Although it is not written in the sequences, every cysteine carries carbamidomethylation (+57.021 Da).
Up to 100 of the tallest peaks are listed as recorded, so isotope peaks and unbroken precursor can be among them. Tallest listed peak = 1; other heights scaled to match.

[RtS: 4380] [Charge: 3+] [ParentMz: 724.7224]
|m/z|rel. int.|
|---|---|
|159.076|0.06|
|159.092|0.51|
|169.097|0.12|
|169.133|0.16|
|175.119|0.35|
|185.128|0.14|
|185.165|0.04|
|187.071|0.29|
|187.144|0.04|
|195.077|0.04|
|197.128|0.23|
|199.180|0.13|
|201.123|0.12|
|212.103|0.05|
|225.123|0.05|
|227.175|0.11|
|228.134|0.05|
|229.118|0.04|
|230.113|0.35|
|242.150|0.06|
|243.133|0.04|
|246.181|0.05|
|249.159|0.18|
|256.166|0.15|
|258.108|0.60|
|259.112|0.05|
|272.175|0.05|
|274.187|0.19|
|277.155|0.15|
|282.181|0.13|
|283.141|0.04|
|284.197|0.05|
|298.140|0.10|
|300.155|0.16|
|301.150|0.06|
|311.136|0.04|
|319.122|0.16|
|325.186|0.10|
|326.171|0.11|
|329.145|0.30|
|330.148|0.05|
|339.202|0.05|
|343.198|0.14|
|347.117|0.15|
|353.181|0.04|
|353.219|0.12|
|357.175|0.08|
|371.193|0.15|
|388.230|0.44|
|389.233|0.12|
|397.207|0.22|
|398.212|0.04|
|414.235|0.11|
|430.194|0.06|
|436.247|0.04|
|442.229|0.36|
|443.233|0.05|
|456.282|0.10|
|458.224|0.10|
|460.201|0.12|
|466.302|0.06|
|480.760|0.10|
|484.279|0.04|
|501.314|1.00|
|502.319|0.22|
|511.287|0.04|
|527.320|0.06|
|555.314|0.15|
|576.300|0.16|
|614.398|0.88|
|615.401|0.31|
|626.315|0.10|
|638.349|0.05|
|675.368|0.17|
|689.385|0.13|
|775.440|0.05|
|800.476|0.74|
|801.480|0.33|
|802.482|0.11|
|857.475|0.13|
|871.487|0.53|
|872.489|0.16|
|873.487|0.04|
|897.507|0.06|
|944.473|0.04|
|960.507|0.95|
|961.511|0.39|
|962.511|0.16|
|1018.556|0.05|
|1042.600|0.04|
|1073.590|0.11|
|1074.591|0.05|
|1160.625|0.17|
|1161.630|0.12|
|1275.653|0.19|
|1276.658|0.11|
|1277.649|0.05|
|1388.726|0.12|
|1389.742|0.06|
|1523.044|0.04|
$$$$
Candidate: ADAALLTQLDSICWLLNVR 99%
Modifications: only the fixed ones; Precursor mass error: +2.1 ppm; Backbone bonds with an ion: 16 of 18; Protein match: Metallopeptidase (VSAL_I2990, B6EGV8)
Ion assignments: a2 at 159.076; Imm-W at 159.092; y1 at 175.119; AL internal at 185.128; b2 at 187.071; LL-CO internal at 199.180; SI internal at 201.123; LL internal at 227.175; LN internal at 228.134; LD internal at 229.118; a3 at 230.113; QL internal at 242.150; AAL internal at 256.166; b3 at 258.108; b3+i at 259.112; y2 at 274.187; a4 at 301.150; b4-H2O at 311.136; CW-CO internal at 319.122; LTQ-H2O internal at 325.186; b4 at 329.145; b4+i at 330.148; LTQ internal at 343.198; CW internal at 347.117; QLD internal at 357.175; DAAL internal at 371.193; y3 at 388.230; y3+i at 389.233; a5 at 414.235; b5 at 442.229; b5+i at 443.233; LLTQ internal at 456.282; TQLD internal at 458.224; ICW internal at 460.201; y7²⁺ at 480.760; y4 at 501.314; y4+i at 502.319; a6 at 527.320; b6 at 555.314; y5 at 614.398; y5+i at 615.401; b7-H2O at 638.349; y6 at 800.476; y6+i at 801.480; y6+2i at 802.482; b9 at 897.507; y7 at 960.507; y7+i at 961.511; y7+2i at 962.511; y8 at 1073.590; y8+i at 1074.591; y9 at 1160.625; y9+i at 1161.630; y10 at 1275.653; y10+i at 1276.658; y11 at 1388.726
Apparently also in the isolation window: LYELGIPAIALFPVVSQDVK, 3+, precursor 724.75. Ions: y2 at 246.181; b2 at 277.155; b5 at 576.300; y6 at 675.368; b6 at 689.385; b8 at 857.475; y8 at 871.487; y9 at 1018.556

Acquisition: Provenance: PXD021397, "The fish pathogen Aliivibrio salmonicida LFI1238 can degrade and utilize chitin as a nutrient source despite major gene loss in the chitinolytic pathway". This sample is of Aliivibrio salmonicida LFI1238 origin. Recorded for this sample: strain: LFI1238; medium: minimal medium with 1% beta-chitin as sole carbon source; time: mid-exponential phase. Proteins were digested with trypsin. Acquired on Q Exactive with HCD.